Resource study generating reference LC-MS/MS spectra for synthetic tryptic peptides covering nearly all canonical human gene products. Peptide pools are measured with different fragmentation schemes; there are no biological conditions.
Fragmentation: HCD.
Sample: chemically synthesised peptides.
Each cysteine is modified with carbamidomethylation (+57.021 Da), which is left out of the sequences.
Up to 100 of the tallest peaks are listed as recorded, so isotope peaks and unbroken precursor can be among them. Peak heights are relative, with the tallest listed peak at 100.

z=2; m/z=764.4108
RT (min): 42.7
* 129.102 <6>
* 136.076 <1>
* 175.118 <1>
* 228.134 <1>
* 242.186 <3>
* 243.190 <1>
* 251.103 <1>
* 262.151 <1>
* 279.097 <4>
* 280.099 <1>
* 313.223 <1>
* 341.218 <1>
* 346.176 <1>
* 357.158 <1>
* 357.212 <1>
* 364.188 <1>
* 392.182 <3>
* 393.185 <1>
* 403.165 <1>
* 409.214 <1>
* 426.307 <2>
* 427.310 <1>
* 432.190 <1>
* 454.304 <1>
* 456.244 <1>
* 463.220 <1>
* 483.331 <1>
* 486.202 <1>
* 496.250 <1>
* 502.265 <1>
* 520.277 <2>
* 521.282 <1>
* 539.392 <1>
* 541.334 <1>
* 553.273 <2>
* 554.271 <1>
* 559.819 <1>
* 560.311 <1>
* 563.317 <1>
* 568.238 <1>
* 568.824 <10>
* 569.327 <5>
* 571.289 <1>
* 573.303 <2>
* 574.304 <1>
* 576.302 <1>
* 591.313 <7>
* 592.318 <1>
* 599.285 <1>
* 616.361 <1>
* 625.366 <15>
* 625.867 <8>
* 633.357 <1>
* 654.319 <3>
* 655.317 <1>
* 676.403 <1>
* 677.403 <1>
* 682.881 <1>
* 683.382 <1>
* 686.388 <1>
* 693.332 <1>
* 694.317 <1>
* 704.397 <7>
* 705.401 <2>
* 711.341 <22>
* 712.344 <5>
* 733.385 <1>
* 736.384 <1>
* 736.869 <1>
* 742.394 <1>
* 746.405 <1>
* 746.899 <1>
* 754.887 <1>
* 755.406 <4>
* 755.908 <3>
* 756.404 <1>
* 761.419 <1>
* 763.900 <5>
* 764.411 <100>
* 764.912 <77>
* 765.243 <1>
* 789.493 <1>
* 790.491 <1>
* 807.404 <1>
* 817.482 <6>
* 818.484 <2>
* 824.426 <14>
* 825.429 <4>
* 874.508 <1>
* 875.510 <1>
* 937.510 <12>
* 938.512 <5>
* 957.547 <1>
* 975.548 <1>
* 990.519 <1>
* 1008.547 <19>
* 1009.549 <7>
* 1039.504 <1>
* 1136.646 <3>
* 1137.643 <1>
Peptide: YDIKALIGTGSFSR (secure, 99%)
Mods: none
Calculated mass: 1526.8093 Da
Error: -1.5 ppm
Matched intensity: 94%
Backbone bonds with an ion: 13 of 13
Order not fixed by the main ion series: none
Fragment ions: p++ = 764.411, p++ isotope = 764.912, y(7)+ = 711.341, y(10)+ = 1008.547, y(12)++ = 625.366, y(8)+ = 824.426, y(9)+ = 937.510, y(11)++ = 568.824, y(12)++ isotope = 625.867, b(6)+ = 704.397, y(10)+ isotope = 1009.549, b(5)+ = 591.313, b(7)+ = 817.482, y(7)+ isotope = 712.344, y(11)++ isotope = 569.327, y(9)+ isotope = 938.512, p-H2O++ = 755.406, b(2)+ = 279.097, y(8)+ isotope = 825.429, p-H2O++ isotope = 755.908, y(11)+ = 1136.646, internal-IK = 242.186, b(3)+ = 392.182, y(6)+ = 654.319, internal-IKAL = 426.307, y(5)+ = 553.273, b(4)+ = 520.277, b(5)-H2O+ = 573.303, b(7)+ isotope = 818.484, b(6)+ isotope = 705.401, y(11)+ isotope = 1137.643, b(5)+ isotope = 592.318, y(13)++ = 682.881, a(6)+ = 676.403, internal-IKA = 313.223, y(13)++ isotope = 683.382, b(8)+ = 874.508, a(5)+ = 563.317, a(3)+ = 364.188, y(6)+ isotope = 655.317, y(1)+ = 175.118, y(4)+ = 496.250, b(5)-H2O+ isotope = 574.304, b(9)+ = 975.548, y(12)-H2O++ = 616.361, y(7)-H2O+ = 693.332, b(4)-H2O+ = 502.265, internal-IK isotope = 243.190, a(2)+ = 251.103, b(3)+ isotope = 393.185, imm Y = 136.076, internal-DIK = 357.212, y(8)-NH3+ = 807.404, p-H2O++ 2nd isotope = 756.404, y(5)+ isotope = 554.271, b(6)-H2O+ = 686.388, b(9)-H2O+ = 957.547, y(2)+ = 262.151, y(11)-H2O++ = 559.819, b(4)+ isotope = 521.282, b(8)+ isotope = 875.510, a(6)+ isotope = 677.403, b(2)+ isotope = 280.099, b(11)++ = 560.311, y(7)-NH3+ = 694.317, internal-IKAL isotope = 427.310